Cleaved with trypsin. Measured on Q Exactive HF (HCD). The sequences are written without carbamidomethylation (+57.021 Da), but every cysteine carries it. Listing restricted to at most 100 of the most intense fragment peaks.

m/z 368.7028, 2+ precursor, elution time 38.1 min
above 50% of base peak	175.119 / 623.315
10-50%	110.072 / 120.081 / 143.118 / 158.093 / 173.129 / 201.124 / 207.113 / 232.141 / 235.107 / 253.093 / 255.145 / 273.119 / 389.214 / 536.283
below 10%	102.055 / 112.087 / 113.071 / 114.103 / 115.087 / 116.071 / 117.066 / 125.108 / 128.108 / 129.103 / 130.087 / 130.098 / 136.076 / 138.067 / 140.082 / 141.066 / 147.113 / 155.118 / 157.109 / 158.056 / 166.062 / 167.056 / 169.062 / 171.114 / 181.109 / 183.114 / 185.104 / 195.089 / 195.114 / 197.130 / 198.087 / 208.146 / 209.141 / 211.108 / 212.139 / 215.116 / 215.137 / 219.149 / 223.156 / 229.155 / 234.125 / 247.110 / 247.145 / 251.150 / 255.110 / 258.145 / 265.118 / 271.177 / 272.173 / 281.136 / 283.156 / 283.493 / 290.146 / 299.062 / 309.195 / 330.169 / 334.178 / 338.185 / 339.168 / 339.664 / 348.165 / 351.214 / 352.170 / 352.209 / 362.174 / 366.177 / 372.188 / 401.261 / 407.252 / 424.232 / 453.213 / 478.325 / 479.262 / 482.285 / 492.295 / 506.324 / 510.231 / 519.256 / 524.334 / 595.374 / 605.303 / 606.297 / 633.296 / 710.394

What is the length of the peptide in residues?
A total of 7 residues.

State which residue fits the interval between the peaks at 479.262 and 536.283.
The gap comes to 57.021. The residue that fits is glycine (G), residue mass 57.021.

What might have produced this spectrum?
ISGNAFK
Estimated confidence: 0.95

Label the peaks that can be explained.
m/z 120.081: immonium F
m/z 129.103: y1-H2O
m/z 130.087: y1-NH3
m/z 147.113: y1
m/z 173.129: a2
m/z 183.114: b2-H2O
m/z 201.124: b2
m/z 258.145: b3
m/z 372.188: b4
m/z 479.262: y4
m/z 519.256: y5-NH3
m/z 536.283: y5
m/z 605.303: y6-H2O
m/z 623.315: y6

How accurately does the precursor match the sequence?
Error -0.7 ppm vs. calculated m/z 368.7030.